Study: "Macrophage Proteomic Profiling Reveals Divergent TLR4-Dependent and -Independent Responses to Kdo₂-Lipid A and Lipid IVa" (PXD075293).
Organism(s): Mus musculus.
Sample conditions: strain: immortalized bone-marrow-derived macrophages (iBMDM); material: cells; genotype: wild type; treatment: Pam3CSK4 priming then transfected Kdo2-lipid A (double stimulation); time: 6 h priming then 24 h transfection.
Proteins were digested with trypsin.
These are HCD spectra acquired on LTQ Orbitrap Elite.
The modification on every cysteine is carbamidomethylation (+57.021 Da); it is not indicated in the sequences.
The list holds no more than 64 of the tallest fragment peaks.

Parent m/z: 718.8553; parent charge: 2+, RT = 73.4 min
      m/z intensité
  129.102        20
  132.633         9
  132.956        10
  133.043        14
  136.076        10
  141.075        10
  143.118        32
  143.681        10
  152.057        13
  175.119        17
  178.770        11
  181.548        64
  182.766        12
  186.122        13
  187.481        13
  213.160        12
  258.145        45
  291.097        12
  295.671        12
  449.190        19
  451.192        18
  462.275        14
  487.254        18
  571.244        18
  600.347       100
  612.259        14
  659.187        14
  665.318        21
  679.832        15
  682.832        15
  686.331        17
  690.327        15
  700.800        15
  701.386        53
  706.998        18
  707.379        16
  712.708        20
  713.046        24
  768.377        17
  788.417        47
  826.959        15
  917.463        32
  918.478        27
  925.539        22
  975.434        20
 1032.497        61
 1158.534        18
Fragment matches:
- 175.119: y1
- 258.145: b3
- 600.347: y5
- 701.386: y6
- 788.417: y7
- 917.463: y8
- 1032.497: y9
Best hit: SGIFDESTPVQTR
Estimated confidence: 0.99
Mass error: +1.2 ppm
Intensity explained: 34%
Bonds covered: 7 of 12
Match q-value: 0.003
Protein: Jupiter microtubule associated homolog 2 (Jpt2, Q6PGH2)
Protein positions: 69-81
Organism: Mus musculus
Observed mass: 1435.696 Da
Stretches of unproven order: S1-I3, P9-T12